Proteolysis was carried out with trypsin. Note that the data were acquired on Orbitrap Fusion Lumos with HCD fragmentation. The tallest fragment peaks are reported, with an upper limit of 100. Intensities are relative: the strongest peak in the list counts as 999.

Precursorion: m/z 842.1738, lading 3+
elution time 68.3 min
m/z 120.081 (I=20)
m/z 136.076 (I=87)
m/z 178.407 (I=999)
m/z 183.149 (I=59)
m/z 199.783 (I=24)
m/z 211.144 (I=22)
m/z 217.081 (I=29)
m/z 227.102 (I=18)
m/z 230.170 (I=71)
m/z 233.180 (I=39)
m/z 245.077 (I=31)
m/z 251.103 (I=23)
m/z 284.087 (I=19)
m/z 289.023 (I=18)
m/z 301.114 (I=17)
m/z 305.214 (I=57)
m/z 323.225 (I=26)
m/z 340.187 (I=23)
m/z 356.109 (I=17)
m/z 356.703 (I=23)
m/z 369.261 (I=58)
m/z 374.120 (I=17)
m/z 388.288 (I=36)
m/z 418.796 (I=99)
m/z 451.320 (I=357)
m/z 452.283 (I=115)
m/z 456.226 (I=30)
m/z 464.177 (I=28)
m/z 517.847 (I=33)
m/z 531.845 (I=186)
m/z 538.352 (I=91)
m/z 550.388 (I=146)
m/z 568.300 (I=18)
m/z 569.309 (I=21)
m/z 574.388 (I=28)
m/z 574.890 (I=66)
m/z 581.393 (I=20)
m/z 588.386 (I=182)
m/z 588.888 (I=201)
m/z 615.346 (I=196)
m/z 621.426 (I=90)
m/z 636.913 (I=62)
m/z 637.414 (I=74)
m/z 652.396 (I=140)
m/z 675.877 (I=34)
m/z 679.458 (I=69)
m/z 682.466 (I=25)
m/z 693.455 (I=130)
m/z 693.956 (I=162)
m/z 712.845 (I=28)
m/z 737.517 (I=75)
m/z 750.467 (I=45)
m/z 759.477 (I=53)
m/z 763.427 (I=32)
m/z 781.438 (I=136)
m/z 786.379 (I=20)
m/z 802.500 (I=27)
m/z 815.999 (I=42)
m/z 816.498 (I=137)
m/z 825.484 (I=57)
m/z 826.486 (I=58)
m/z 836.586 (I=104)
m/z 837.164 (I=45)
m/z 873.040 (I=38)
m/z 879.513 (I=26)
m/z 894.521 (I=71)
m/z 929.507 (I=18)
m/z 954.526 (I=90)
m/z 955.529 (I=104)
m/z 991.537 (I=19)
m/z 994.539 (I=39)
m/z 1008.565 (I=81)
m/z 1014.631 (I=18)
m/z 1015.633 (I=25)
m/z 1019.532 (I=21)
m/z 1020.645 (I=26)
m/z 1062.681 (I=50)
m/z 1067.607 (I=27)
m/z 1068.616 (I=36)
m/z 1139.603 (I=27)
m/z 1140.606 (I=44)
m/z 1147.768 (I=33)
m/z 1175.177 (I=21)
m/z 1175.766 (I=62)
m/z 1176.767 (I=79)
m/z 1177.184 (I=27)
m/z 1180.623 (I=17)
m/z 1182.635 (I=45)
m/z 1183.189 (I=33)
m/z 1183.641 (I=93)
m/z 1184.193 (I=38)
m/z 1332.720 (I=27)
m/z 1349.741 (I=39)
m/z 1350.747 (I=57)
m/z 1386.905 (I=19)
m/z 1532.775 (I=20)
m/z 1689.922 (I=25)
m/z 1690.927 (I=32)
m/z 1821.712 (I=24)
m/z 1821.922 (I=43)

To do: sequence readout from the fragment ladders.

The precursor at m/z 842.1738 with charge 3+ has a neutral mass of 2523.500 Da.

y series, read from the C-terminus, starting from water plus a proton (19.018):
y1 451.320: +432.302 = K(+304.21)
y2 538.352: +87.032 = S
y3 652.396: +114.044 = N
y4 781.438: +129.042 = E
y5 894.521: +113.083 = L/I
y6 1008.565: +114.044 = N
y7 1139.603: +131.038 = M
y9 1349.741: +210.138 = a gap that fits L/I + P (order open)
How far from the last y ion to MH+? 1174.77 = a stretch of undetermined residues

The b-ion series, read from the N-terminus, with a start of 1.007 (one proton):
b1 737.517: +736.510 = K(+304.21) with the terminal +304.21
b2 836.586: +99.069 = V
b4 1062.681: +226.095 = a gap that fits E + P (order open)
b5 1175.766: +113.085 = L/I

What the steps support is (+304.21)-K(+304.21)V[gap 226.095]L[gap 210.138]MNLENSK(+304.21); they leave the rest open. I and L are not distinguished.

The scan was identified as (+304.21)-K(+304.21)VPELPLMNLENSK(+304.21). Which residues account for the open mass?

The gap of 226.095 is PE, calculated 226.095.
The gap of 210.138 is PL, calculated 210.137.
Whole peptide: calculated 2523.492 Da, measured 2523.500.

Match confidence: 99%
Labelled peaks:
ion	m/z
tag ion	305.21
int. PEL	340.19
b1++	369.26
b2++	418.80
y1	451.32
int. PLMN	456.23
b4++	531.85
y2	538.35
int. PLMNL	569.31
b5++	588.39
b5++ iso1	588.89
b6++	636.91
b6++ iso1	637.41
y3	652.40
b7++	693.46
b7++ iso1	693.96
b1	737.52
b8-NH3++	750.47
y4-H2O	763.43
y4	781.44
b9++	816.00
b2	836.59
y5	894.52
y6-NH3	991.54
y6	1008.57
b4	1062.68
y7	1139.60
a5	1147.77
b5	1175.77
b5 iso1	1176.77
y9-NH3	1332.72
y9	1349.74
y9 iso1	1350.75